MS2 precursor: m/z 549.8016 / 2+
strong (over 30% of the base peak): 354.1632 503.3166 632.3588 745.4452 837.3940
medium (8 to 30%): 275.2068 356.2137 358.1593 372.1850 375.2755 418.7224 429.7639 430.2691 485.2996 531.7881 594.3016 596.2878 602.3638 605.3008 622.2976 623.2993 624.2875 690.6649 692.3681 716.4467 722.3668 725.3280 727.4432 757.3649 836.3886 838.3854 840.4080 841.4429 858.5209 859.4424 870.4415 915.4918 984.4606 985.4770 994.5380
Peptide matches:
1) [Gln->pyro-Glu]-QELLEEVKK (confidence 99%)
Modified residues: cyclisation to pyroglutamate on the N-terminus
Elemental formula: C49H83N11O17
Theoretical neutral mass: 1097.5968 Da
Explained intensity: 48%
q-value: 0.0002
Organism: Homo sapiens
Measured neutral mass: 1097.589 Da
Order not fixed by the main ion series: Q1-E2
Explained peaks: 275.2068 y2 +KK, 503.3166 y4 +EV, 632.3588 y5 +E, 745.4452 y6 +L, 858.5209 y7 +L, 429.7639 y7^2, 354.1632 b3 +[Gln->pyro-Glu]-QEL, 596.2878 b5 +LE, 725.3280 b6 +E, 485.2996 y4-18, 356.2137 ELL internal, 358.1593 EEV internal

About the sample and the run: The material is from Homo sapiens. Recorded for this sample: material: esophagogastric junction tissue. Protease used: trypsin. Measurements were performed with autoflex as the instrument.